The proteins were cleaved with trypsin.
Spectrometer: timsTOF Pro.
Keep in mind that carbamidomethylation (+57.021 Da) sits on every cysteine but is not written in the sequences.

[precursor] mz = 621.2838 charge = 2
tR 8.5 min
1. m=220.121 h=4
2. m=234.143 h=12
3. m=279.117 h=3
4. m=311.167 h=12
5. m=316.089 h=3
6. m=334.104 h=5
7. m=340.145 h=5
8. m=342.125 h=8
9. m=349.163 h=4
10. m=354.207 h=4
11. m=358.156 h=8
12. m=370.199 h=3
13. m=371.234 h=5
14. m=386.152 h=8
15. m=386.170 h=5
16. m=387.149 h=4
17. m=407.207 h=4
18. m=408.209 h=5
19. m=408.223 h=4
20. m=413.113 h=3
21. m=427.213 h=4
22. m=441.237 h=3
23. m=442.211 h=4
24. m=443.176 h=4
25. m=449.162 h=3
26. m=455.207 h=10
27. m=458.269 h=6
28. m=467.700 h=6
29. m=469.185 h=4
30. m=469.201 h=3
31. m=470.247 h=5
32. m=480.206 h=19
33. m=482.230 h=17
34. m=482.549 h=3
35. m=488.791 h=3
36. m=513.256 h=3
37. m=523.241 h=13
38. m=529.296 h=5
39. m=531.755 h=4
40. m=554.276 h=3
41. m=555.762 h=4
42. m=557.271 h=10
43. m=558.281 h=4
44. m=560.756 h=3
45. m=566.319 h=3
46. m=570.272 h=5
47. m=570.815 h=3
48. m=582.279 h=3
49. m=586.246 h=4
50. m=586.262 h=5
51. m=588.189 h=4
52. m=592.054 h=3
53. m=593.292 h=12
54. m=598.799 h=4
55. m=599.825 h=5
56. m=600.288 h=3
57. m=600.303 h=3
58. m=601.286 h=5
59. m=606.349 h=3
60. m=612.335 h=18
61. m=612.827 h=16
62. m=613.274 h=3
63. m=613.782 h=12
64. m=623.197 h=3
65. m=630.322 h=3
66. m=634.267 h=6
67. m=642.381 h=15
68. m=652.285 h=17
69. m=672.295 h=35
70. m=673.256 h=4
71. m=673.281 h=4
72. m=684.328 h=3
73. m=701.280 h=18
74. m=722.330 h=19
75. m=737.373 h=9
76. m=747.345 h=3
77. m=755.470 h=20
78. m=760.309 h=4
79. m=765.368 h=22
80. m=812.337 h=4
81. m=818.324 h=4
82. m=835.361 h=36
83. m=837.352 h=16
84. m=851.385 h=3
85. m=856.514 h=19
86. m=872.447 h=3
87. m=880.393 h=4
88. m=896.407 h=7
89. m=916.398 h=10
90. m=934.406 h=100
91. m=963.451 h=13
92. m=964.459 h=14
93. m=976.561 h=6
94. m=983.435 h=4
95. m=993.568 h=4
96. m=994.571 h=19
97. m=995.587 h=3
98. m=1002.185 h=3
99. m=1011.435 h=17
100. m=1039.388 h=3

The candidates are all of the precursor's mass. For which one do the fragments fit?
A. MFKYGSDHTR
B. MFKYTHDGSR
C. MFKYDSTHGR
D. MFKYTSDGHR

Option C, MFKYDSTHGR.

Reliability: 99%
Explained peaks: 279.12 (b2), 407.21 (b3), 470.25 (y4), 482.23 (y8(2+)), 555.76 (y9(2+)), 557.27 (y5), 570.27 (b4), 672.30 (y6), 818.32 (y7-NH3), 835.36 (y7), 963.45 (y8), 964.46 (y8+i)